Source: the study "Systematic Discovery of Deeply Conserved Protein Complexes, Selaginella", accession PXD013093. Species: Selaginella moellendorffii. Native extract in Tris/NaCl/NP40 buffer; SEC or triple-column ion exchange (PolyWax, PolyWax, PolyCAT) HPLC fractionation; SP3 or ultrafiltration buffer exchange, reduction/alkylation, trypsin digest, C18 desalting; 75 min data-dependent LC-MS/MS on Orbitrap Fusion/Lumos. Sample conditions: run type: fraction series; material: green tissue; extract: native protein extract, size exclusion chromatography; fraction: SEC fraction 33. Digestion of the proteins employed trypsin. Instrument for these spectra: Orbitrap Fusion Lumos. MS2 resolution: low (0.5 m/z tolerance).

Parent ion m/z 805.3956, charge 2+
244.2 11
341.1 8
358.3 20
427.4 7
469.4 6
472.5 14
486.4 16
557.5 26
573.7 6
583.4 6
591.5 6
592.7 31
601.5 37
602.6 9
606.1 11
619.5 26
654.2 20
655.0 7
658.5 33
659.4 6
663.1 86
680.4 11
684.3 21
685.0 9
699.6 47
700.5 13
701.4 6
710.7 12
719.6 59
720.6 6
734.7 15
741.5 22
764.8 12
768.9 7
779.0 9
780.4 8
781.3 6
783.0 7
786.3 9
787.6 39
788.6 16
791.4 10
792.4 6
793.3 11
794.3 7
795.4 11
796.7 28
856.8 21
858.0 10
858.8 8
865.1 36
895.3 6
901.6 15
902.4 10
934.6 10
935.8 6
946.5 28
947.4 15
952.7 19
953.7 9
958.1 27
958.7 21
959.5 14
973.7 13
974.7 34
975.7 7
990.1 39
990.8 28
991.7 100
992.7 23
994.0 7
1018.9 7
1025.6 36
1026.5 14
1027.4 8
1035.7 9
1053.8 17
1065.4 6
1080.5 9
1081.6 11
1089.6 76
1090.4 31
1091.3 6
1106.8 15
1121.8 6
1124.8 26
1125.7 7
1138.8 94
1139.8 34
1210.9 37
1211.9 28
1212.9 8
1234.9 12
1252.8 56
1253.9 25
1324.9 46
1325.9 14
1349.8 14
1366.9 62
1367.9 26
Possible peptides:
1. TAIWFWM[Oxidation]TAQNPK 99%
Mods: oxidation on M7; Elemental formula: C76H108N18O19S; Theoretical neutral mass: 1608.7759 Da; Matched intensity: 52%; Bond coverage: 9 of 12; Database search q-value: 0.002; Measured neutral mass: 1608.777 Da
Fragment matches:
ion	m/z
y3	358.3
y4	486.4
y5	557.5
y6	658.5
y8	991.7
y9	1138.8
y10	1324.9
y10++	663.1
y11++	719.6
b4	472.5
b5	619.5
b7	952.7
b8	1053.8
b9	1124.8
b10	1252.8
b11	1366.9
y4-NH3	469.4
y8-H2O	973.7
y8-NH3	974.7
y9-NH3	1121.8
b5-H2O	601.5
b6-H2O	787.6
b7-H2O	934.6
b8-H2O	1035.7
b11-NH3	1349.8
a5	591.5
parent-H2O++	796.7
b5-H2O iso1	602.6
y6 iso1	659.4
b7-H2O iso1	935.8
b7 iso1	953.7
y8-NH3 iso1	975.7
y8 iso1	992.7
b9 iso1	1125.7
y9 iso1	1139.8
b10 iso1	1253.9
y10 iso1	1325.9
b11 iso1	1367.9